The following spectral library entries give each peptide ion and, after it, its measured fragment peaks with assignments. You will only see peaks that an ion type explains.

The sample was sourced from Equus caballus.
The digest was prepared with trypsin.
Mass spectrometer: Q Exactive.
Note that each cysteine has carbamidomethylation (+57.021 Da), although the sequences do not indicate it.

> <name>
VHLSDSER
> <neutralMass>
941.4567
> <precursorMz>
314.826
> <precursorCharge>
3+
102.055  79 [Imm-E],
110.071  633 [Imm-H],
112.087  83 [Imm-R-NH3],
158.092  158 [y1-NH3],
175.119  676 [y1],
189.087  80 [internal SE-CO],
209.139  129 [a2],
217.082  62 [internal SE],
223.155  105 [internal HL-CO],
237.134  999 [b2],
251.150  196 [internal HL],
286.151  395 [y2-H2O],
304.161  406 [y2],
320.172  46 [internal HLS-H2O],
338.182  51 [internal HLS],
350.218  358 [b3],
373.182  80 [y3-H2O],
391.193  406 [y3],
419.239  107 [b4-H2O],
437.249  62 [b4],
453.209  59 [internal HLSD],
488.208  58 [y4-H2O],
506.220  93 [y4],
552.277  57 [b5],
575.241  44 [y5-H2O]
ID confidence: secure, 99%

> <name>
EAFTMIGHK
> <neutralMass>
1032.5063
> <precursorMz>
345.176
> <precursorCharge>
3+
102.055  46 [a1],
104.053  111 [Imm-M],
110.072  209 [Imm-H],
120.081  999 [Imm-F],
129.102  89 [y1-H2O],
130.086  28 [y1-NH3],
147.113  54 [y1],
167.093  79 [internal GH-CO],
173.092  37 [a2],
183.076  46 [b2-H2O],
191.118  48 [internal AF-CO],
195.088  202 [internal GH],
201.087  20 [b2],
205.101  85 [internal TM-CO],
215.085  12 [internal TM-H2O],
219.113  14 [internal AF],
221.128  86 [internal FT-CO],
231.113  50 [internal FT-H2O],
233.095  19 [internal TM],
249.123  45 [internal FT],
266.161  57 [y2-H2O],
284.172  82 [y2],
293.163  13 [y5^2],
308.172  60 [internal IGH],
323.182  25 [y3-H2O],
330.145  18 [b3-H2O],
341.193  169 [y3],
431.192  31 [b4-H2O],
436.266  17 [y4-H2O],
439.212  16 [internal MIGH],
454.277  130 [y4],
585.317  63 [y5],
686.365  43 [y6]
ID confidence: secure, 99%